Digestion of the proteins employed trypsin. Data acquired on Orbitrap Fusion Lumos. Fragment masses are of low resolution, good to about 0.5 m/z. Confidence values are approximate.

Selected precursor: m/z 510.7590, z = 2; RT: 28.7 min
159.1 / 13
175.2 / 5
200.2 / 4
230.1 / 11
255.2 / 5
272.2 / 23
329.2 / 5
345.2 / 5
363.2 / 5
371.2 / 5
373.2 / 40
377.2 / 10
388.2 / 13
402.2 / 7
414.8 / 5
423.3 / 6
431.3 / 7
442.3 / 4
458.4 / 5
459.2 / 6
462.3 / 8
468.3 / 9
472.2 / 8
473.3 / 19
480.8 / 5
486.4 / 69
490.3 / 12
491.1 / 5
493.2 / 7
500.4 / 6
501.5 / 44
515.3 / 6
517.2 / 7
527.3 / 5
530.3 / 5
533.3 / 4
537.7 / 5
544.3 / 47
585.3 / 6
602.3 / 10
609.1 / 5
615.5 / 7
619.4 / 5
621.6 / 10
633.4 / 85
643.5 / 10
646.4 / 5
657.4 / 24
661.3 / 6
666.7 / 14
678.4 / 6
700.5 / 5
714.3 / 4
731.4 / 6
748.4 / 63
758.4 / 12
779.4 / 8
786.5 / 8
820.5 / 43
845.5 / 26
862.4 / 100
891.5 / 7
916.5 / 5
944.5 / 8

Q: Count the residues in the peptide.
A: Length: 9 residues.

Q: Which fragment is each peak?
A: 159.1: b2; 175.2: y1; 272.2: y2; 371.2: b4-NH3; 373.2: y3; 388.2: b4; 468.3: y4-H2O; 486.4: y4; 501.5: precursor-H2O^2; 517.2: b5-H2O; 633.4: y5; 748.4: y6; 845.5: y7-NH3; 862.4: y7; 916.5: y8-NH3

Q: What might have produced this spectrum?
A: SANDFLTPR
Probability: 99%

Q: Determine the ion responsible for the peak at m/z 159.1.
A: m/z 159.1: b2, the first 2 residues (SA), charge 1+.

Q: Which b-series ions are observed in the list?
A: b2 and b4.

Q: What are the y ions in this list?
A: y1, y2, y3, y4, y5, y6 and y7.

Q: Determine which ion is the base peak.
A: For m/z 862.4, the assignment is y7: the last 7 residues (NDFLTPR), charge 1+.